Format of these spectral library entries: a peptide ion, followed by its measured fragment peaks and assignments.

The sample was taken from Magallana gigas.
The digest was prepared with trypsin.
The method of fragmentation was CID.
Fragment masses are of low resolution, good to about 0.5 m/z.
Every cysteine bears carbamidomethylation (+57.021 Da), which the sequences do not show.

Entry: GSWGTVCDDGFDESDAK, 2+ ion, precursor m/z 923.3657
• 420.34 | 93 (y4)
• 471.24 | 75 (b5-H2O)
• 549.26 | 111 (y5)
• 552.29 | 146
• 570.29 | 378 (b6-H2O)
• 571.29 | 72
• 588.30 | 83 (b6)
• 664.36 | 217 (y6)
• 665.44 | 64 (y6 13C)
• 712.44 | 74
• 730.40 | 129 (b7-H2O)
• 749.48 | 106 (y14-H2O^2+)
• 758.61 | 136 (y14^2+)
• 787.42 | 73
• 793.26 | 71 (y7-H2O)
• 803.45 | 380
• 804.48 | 122
• 809.15 | 89
• 811.44 | 89 (y7)
• 824.94 | 73
• 842.67 | 213
• 851.60 | 734 (y15^2+)
• 860.35 | 82
• 863.44 | 69 (b8)
• 868.41 | 232 (y8)
• 869.38 | 85 (y8 13C)
• 871.06 | 154
• 873.52 | 96
• 887.22 | 77
• 888.33 | 127
• 890.19 | 202
• 891.06 | 101
• 894.19 | 68
• 897.11 | 120
• 904.66 | 198
• 905.43 | 540
• 906.07 | 370
• 910.62 | 117
• 913.72 | 106
• 914.43 | 204 (precursor-H2O^2+)
• 915.19 | 107
• 960.53 | 69 (b9-H2O)
• 965.72 | 64
• 974.67 | 111
• 983.50 | 383 (y9)
• 984.50 | 99 (y9 13C)
• 1034.51 | 128
• 1035.48 | 70
• 1079.47 | 69
• 1098.42 | 319 (y10)
• 1099.42 | 142 (y10 13C)
• 1115.67 | 68
• 1164.50 | 69 (b11-H2O)
• 1191.71 | 73
• 1241.51 | 88 (y11-NH3)
• 1258.49 | 1000 (y11)
• 1259.49 | 553 (y11 13C)
• 1311.74 | 68
• 1357.50 | 287 (y12)
• 1358.53 | 143 (y12 13C)
• 1426.53 | 65 (b13)
• 1458.60 | 111 (y13)
• 1515.66 | 153 (y14)
• 1516.58 | 100 (y14 13C)
How sure: confident, 99%

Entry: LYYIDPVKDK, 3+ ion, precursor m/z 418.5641
• 136.06 | 23 (immonium Y)
• 249.22 | 148 (a2)
• 250.17 | 21
• 277.18 | 95 (b2)
• 278.19 | 14
• 293.83 | 60 (y5^2+)
• 401.28 | 12
• 407.88 | 36 (y7^2+)
• 409.58 | 20
• 410.37 | 22
• 489.43 | 1000 (y4 or y8^2+)
• 490.30 | 81
• 497.35 | 41
• 514.68 | 14
• 555.89 | 50
• 556.82 | 13
• 558.32 | 21
• 561.32 | 12
• 570.94 | 125 (y9^2+)
• 571.76 | 15
• 586.33 | 12 (y5)
• 637.19 | 11
• 668.31 | 16 (b5)
• 673.38 | 10
How sure: confident, 99%

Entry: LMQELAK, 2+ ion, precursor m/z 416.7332
• 147.14 | 20
• 169.14 | 207
• 170.12 | 17
• 175.07 | 17
• 185.15 | 12
• 199.16 | 24
• 213.17 | 11
• 217.13 | 282 (a2)
• 218.19 | 44 (y2)
• 227.15 | 23 (b2-H2O)
• 228.17 | 16
• 244.19 | 12
• 245.16 | 175 (b2)
• 246.17 | 16
• 331.28 | 22 (y3)
• 343.35 | 12
• 360.55 | 41
• 373.32 | 26 (b3)
• 374.41 | 11
• 381.33 | 14
• 382.23 | 14
• 385.11 | 15
• 386.16 | 16
• 387.11 | 12
• 390.83 | 23
• 393.09 | 18
• 395.12 | 17
• 398.34 | 41
• 399.36 | 38
• 400.41 | 24
• 403.49 | 17
• 404.65 | 42
• 405.48 | 13
• 407.53 | 151 (precursor-H2O^2+)
• 408.36 | 86
• 409.52 | 22
• 410.38 | 25
• 411.25 | 11
• 458.48 | 10
• 460.29 | 73 (y4)
• 461.26 | 14 (y4 13C)
• 473.16 | 31
• 478.27 | 12
• 500.63 | 14
• 502.30 | 23 (b4)
• 509.62 | 15
• 510.46 | 33
• 538.38 | 22
• 560.35 | 11
• 570.36 | 26 (y5-H2O)
• 571.32 | 47 (y5-NH3)
• 572.36 | 14 (y5-NH3 13C)
• 587.34 | 12
• 588.32 | 1000 (y5)
• 589.31 | 194 (y5 13C)
• 606.29 | 85
• 607.28 | 18
• 615.40 | 24 (b5)
• 621.30 | 54
• 631.32 | 19
• 663.32 | 17
• 686.41 | 32 (b6)
• 719.39 | 117 (y6)
• 720.39 | 49 (y6 13C)
How sure: confident, 99%

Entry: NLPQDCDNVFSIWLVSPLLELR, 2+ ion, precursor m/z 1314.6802
• 616.26 | 39
• 740.51 | 280 (y6)
• 741.50 | 58 (y6 13C)
• 827.49 | 1000 (y7)
• 828.47 | 351 (y7 13C)
• 829.46 | 92
• 926.59 | 290 (y8)
• 927.57 | 97 (y8 13C)
• 942.38 | 39
• 976.16 | 33
• 1039.55 | 365 (y9)
• 1040.55 | 154 (y9 13C)
• 1056.52 | 53 (b9)
• 1158.44 | 39
• 1176.08 | 47
• 1186.36 | 57 (b10-NH3)
• 1187.46 | 35 (b10-NH3 13C)
• 1192.41 | 98
• 1193.36 | 64
• 1201.34 | 982 (y20^2+)
• 1202.10 | 357
• 1203.63 | 70 (b10)
• 1225.70 | 504 (y10)
• 1226.68 | 334 (y10 13C)
• 1227.69 | 108
• 1257.88 | 51 (y21^2+)
• 1273.70 | 40
• 1290.50 | 29 (b11)
• 1338.70 | 78 (y11)
• 1339.74 | 87
• 1361.68 | 30
• 1368.73 | 32
• 1385.59 | 55 (b12-H2O)
• 1386.63 | 60 (b12-NH3)
• 1403.59 | 93 (b12)
• 1404.58 | 65 (b12 13C)
• 1425.89 | 120 (y12)
• 1426.77 | 115 (y12 13C)
• 1427.84 | 56
• 1556.72 | 31
• 1566.58 | 37
• 1571.93 | 34
• 1572.80 | 245 (y13)
• 1573.91 | 144 (y13 13C)
• 1574.76 | 135
• 1575.73 | 62
• 1583.84 | 47
• 1589.68 | 55 (b13)
• 1590.72 | 73
• 1662.69 | 36
• 1672.11 | 33 (y14)
• 1673.07 | 53
• 1702.76 | 44 (b14)
• 1703.88 | 75
• 1783.93 | 43 (b15-H2O)
• 1784.82 | 140 (b15-NH3)
• 1785.88 | 94
• 1787.08 | 114
• 1801.86 | 246 (b15)
• 1802.79 | 222 (b15 13C)
• 1803.80 | 122
• 1889.22 | 44
• 1890.25 | 65
• 1968.77 | 34 (b17-NH3)
How sure: confident, 99%